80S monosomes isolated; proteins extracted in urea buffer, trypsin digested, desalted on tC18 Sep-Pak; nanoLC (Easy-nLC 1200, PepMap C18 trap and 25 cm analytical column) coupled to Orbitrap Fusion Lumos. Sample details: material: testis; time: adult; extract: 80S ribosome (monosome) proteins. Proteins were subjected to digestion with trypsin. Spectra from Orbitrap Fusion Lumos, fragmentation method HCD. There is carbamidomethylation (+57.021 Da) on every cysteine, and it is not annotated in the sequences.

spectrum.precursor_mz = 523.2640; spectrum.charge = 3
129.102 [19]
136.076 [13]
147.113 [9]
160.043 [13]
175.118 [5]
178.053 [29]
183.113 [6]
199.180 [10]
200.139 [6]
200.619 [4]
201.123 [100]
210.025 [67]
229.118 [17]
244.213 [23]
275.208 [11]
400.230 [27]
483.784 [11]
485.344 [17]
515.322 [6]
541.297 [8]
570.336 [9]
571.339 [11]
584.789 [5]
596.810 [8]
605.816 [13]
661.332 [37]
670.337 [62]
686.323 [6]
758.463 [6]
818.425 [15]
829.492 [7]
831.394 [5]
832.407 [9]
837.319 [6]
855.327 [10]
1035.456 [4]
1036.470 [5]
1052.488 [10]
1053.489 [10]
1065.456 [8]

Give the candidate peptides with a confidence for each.
DLEEDHACIPIKK
Conf.: confident
Close rivals: none close

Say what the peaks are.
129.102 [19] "y1-H2O"
136.076 [13] "?"
147.113 [9] "y1"
160.043 [13] "?"
175.118 [5] "?"
178.053 [29] "?"
183.113 [6] "?"
199.180 [10] "?"
200.139 [6] "?"
200.619 [4] "?"
201.123 [100] "a2"
210.025 [67] "?"
229.118 [17] "b2"
244.213 [23] "?"
275.208 [11] "y2"
400.230 [27] "?"
483.784 [11] "y8^2"
485.344 [17] "y4"
515.322 [6] "?"
541.297 [8] "y9^2"
570.336 [9] "?"
571.339 [11] "?"
584.789 [5] "?"
596.810 [8] "y10-H2O^2"
605.816 [13] "y10^2"
661.332 [37] "y11-H2O^2"
670.337 [62] "y11^2"
686.323 [6] "?"
758.463 [6] "y6"
818.425 [15] "?"
829.492 [7] "y7"
831.394 [5] "?"
832.407 [9] "?"
837.319 [6] "?"
855.327 [10] "?"
1035.456 [4] "?"
1036.470 [5] "?"
1052.488 [10] "?"
1053.489 [10] "?"
1065.456 [8] "?"